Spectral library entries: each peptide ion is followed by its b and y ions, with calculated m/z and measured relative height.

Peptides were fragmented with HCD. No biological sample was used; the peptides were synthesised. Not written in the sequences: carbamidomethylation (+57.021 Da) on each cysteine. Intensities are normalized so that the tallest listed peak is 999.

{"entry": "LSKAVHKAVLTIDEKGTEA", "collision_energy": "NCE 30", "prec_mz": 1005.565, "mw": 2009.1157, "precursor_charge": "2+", "peaks": [[400.2554, 999, "b4"], [499.3239, 320, "b5"], [505.2617, 826, "y5"], [634.3043, 495, "y6"], [636.3828, 972, "b6"], [749.3312, 193, "y7"], [764.4777, 519, "b7"], [835.5148, 470, "b8"], [845.9962, 332, "b16++"], [934.5833, 518, "b9"], [961.0413, 246, "b18++"]]}

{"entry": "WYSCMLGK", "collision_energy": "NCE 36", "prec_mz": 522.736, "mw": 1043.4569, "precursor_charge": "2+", "peaks": [[147.1128, 246, "y1"], [204.1343, 777, "y2"], [317.2183, 670, "y3"], [350.1499, 49, "b2"], [437.1819, 42, "b3"], [448.2588, 373, "y4"], [608.2895, 271, "y5"], [695.3215, 999, "y6"], [858.3848, 615, "y7"]]}

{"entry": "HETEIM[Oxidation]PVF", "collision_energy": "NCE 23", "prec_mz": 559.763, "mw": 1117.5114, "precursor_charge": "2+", "peaks": [[166.0863, 90, "y1"], [265.1547, 9, "y2"], [267.1088, 9, "b2"], [305.6452, 5, "b5++"], [362.2074, 339, "y3"], [368.1565, 4, "b3"], [379.1629, 332, "b6++"], [427.6893, 96, "b7++"], [477.2235, 333, "b8++"], [497.1991, 15, "b4"], [509.2428, 27, "y4"], [610.2831, 99, "b5"], [757.3185, 999, "b6"], [953.4397, 86, "b8"]]}

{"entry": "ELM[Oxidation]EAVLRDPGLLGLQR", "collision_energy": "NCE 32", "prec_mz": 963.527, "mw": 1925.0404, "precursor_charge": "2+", "peaks": [[175.1190, 116, "y1"], [243.1339, 20, "b2"], [303.1775, 15, "y2"], [390.1693, 10, "b3"], [416.2616, 6, "y3"], [473.2831, 27, "y4"], [519.2119, 6, "b4"], [562.8304, 9, "y10++"], [586.3671, 20, "y5"], [590.2490, 16, "b5"], [619.3724, 10, "y11++"], [668.9066, 7, "y12++"], [689.3174, 11, "b6"], [699.4512, 8, "y6"], [704.4252, 106, "y13++"], [768.9465, 20, "y14++"], [853.5254, 999, "y8"], [876.4717, 4, "b16++"], [899.0062, 16, "y16++"], [958.5026, 12, "b8"], [968.5524, 57, "y9"], [1073.5295, 189, "b9"], [1227.6038, 5, "b11"], [1340.6879, 5, "b12"], [1453.7720, 8, "b13"], [1623.8774, 4, "b15"], [1751.9360, 6, "b16"]]}

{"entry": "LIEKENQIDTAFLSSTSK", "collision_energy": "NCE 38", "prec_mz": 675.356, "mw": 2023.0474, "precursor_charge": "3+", "peaks": [[147.1128, 187, "y1"], [227.1754, 481, "b2"], [234.1448, 381, "y2"], [311.6740, 7, "y6++"], [335.1925, 325, "y3"], [364.2029, 40, "b6++"], [385.2082, 17, "y7++"], [422.2245, 484, "y4"], [428.2322, 79, "b7++"], [484.3130, 36, "b4"], [509.2566, 999, "y5"], [613.3555, 158, "b5"], [622.3406, 676, "y6"], [706.3568, 17, "y13++"], [727.3985, 162, "b6"], [758.4063, 16, "b13++"], [769.4091, 717, "y7"], [834.9256, 15, "y15++"], [840.4462, 339, "y8"], [855.4570, 451, "b7"], [899.4469, 27, "y16++"], [941.4938, 261, "y9"], [968.5411, 36, "b8"], [1056.5208, 424, "y10"], [1083.5681, 39, "b9"], [1169.6049, 63, "y11"], [1297.6635, 16, "y12"]]}

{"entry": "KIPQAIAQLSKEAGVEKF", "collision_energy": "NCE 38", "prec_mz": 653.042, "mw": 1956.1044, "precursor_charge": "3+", "peaks": [[166.0863, 939, "y1"], [242.1863, 412, "b2"], [294.1812, 999, "y2"], [423.2238, 245, "y3"], [538.3348, 168, "b5"], [579.3137, 284, "y5"], [650.3508, 282, "y6"], [653.8537, 162, "y12++"], [745.9143, 119, "y14++"], [779.3934, 303, "y7"], [858.4700, 193, "y16++"], [907.4883, 196, "y8"], [994.5204, 372, "y9"], [1107.6045, 283, "y10"], [1235.6631, 113, "y11"], [1306.7002, 320, "y12"], [1490.8213, 166, "y14"]]}

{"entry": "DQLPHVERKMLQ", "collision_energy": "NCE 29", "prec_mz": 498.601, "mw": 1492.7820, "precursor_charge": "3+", "peaks": [[147.0764, 373, "y1"], [244.0928, 512, "b2"], [260.1605, 35, "y2"], [357.1768, 49, "b3"], [391.2010, 11, "y3"], [402.7234, 8, "y6++"], [452.2577, 24, "y7++"], [519.2960, 13, "y4"], [520.7871, 230, "y8++"], [569.3135, 999, "y9++"], [617.8217, 38, "b10++"], [625.8555, 383, "y10++"], [674.3637, 68, "b11++"], [675.3970, 24, "y5"], [689.8848, 12, "y11++"], [804.4396, 20, "y6"], [903.5081, 41, "y7"], [1040.5670, 14, "y8"]]}

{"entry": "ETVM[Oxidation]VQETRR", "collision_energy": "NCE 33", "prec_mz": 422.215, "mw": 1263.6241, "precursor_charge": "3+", "peaks": [[166.1137, 15, "y2++"], [175.1190, 460, "y1"], [216.6375, 321, "y3++"], [231.0975, 41, "b2"], [281.1588, 76, "y4++"], [331.2201, 19, "y2"], [345.1881, 372, "y5++"], [394.7223, 999, "y6++"], [432.2677, 84, "y3"], [468.2400, 599, "y7++"], [517.7742, 146, "y8++"], [561.3104, 73, "y4"], [568.2980, 35, "y9++"], [689.3689, 88, "y5"], [788.4373, 26, "y6"]]}